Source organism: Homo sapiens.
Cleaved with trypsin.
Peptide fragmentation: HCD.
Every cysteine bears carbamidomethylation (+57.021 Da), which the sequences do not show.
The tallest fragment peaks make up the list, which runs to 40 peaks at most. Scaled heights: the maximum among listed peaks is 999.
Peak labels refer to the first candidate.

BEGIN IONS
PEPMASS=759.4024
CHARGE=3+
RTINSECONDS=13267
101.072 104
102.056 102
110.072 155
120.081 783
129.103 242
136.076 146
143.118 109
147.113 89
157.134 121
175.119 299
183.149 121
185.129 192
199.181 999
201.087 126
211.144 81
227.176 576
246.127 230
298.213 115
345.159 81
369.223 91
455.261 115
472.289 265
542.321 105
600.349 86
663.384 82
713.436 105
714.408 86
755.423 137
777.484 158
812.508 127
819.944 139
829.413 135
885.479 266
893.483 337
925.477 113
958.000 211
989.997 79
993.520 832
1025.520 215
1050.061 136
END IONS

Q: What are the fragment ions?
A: y_1+ +R at 175.119; y_4+ +PLS at 472.289; y_5+ +Q at 600.349; y_6+ +L at 713.436; y_7+ +V at 812.508; y_9++ +RD at 542.321; y_11++ +LE at 663.384; y_15++ at 925.477; y_16++ +E at 989.997; y_17++ +A at 1025.520; b_2+ +IL at 227.176; b_3+ +A at 298.213; y_4-NH3+ at 455.261; y_15-CH4SO++ at 893.483; y_16-CH4SO++ at 958.000; y_17-CH4SO++ at 993.520; a_2+ at 199.181; int. LA-CO at 157.134; int. PL-CO at 183.149; int. LA at 185.129; int. AE at 201.087; int. PL at 211.144; Imm-Q at 101.072; Imm-E at 102.056; Imm-F at 120.081

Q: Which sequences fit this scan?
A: ILAEFEM(+15.99)TLERDVLQPLSR (confidence 99%)

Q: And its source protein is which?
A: Bargin (BARGIN, Q6ZT62), residues 119 to 137 (shared; other genes: 1).

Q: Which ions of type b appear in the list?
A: b2 and b3.